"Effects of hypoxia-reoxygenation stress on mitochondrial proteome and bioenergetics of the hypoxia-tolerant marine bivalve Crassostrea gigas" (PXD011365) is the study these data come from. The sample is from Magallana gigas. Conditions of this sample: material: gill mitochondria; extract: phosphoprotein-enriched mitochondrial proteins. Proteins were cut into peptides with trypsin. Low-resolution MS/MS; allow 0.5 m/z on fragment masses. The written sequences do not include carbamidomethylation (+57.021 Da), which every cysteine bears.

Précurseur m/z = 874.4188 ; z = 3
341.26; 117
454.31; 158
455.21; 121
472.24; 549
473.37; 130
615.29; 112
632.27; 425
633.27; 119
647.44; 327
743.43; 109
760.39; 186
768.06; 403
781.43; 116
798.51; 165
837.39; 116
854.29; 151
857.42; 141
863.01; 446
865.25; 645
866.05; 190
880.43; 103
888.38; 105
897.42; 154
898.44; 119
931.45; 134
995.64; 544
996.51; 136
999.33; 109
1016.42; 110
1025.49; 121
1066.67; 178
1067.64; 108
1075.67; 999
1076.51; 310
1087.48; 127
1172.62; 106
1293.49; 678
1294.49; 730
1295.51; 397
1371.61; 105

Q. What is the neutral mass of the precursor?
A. The expression (m/z − 1.00728) × 3 evaluates to 2620.235 Da.

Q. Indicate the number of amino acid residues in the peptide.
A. 23 amino acid residues.

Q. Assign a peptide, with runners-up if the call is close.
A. AALNQQTAVQFAQYAQQQCPNNK (99%)

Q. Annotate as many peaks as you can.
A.
454.31	y_4-H2O
472.24	y_4
473.37	y_4 13C
615.29	y_5-NH3
632.27	y_5
633.27	y_5 13C
760.39	y_6
768.06	b_14++
781.43	b_8-NH3
798.51	b_8
863.01	y_14++
880.43	b_9-NH3
888.38	y_7
897.42	b_9
931.45	b_17++
995.64	b_18++
999.33	y_8-NH3
1016.42	y_8
1025.49	b_10
1066.67	b_19-H2O++
1075.67	b_19++
1087.48	y_9
1172.62	b_11
1371.61	b_13